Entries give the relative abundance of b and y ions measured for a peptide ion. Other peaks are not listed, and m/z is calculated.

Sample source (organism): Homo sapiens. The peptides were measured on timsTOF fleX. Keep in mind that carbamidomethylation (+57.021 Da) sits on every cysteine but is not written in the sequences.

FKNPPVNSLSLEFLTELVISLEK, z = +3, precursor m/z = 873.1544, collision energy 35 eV
930.5506:976 (y8);1031.5983:256 (y9);1071.5959:999 (b19++);1084.5786:558 (b10)
1144.6824:488 (y10)

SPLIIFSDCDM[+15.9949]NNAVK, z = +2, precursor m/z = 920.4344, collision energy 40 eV
807.3665:999 (y7);873.4716:867 (b8);967.3972:147 (y8);1033.5023:441 (b9)
1082.4241:485 (y9);1169.4562:793 (y10);1316.5245:735 (y11)

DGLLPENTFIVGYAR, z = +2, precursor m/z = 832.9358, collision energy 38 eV
625.3192:938 (b6);739.3621:999 (b7);825.4617:321 (y7);840.4098:567 (b8)
926.5095:579 (y8);987.4782:358 (b9);1040.5524:801 (y9);1100.5623:679 (b10)
1169.5950:148 (y10);1266.6477:395 (y11)

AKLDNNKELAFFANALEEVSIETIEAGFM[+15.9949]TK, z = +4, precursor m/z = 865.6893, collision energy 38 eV
784.4312:122 (b7);799.3655:512 (y7);824.4281:670 (b15++);850.4084:122 (y15++)
880.9702:719 (b16++);912.4495:950 (y8);945.4915:536 (b17++);1010.0128:707 (b18++)
1013.4972:378 (y9);1026.5579:634 (b9);1059.5469:329 (b19++);1097.5950:292 (b10)
1103.0630:999 (b20++);1142.5398:256 (y10);1159.6050:658 (b21++)

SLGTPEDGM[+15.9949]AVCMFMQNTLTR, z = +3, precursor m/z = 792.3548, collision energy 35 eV
571.2783:151 (y9++);863.4404:368 (y7);904.3717:273 (b9);975.4088:575 (b10)
1008.9359:999 (y17++);1010.5088:537 (y8);1074.4772:735 (b11);1087.9705:509 (y19++)
1141.5493:659 (y9);1144.5126:264 (y20++);1234.5078:537 (b12)

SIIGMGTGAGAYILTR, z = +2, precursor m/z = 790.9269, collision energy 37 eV
371.2289:799 (b4);502.2694:999 (b5);788.3971:300 (b9);793.4567:442 (y7)
864.4938:842 (y8);916.4557:614 (b11);921.5153:599 (y9);1022.5629:828 (y10)
1079.5190:414 (b12);1079.5844:871 (y11);1210.6249:799 (y12)

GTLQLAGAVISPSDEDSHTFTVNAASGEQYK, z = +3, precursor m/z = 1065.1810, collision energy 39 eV
584.2856:819 (y11++);924.5513:639 (b10);1011.5833:460 (b11);1066.5164:979 (y10)
1242.1061:999 (b25++)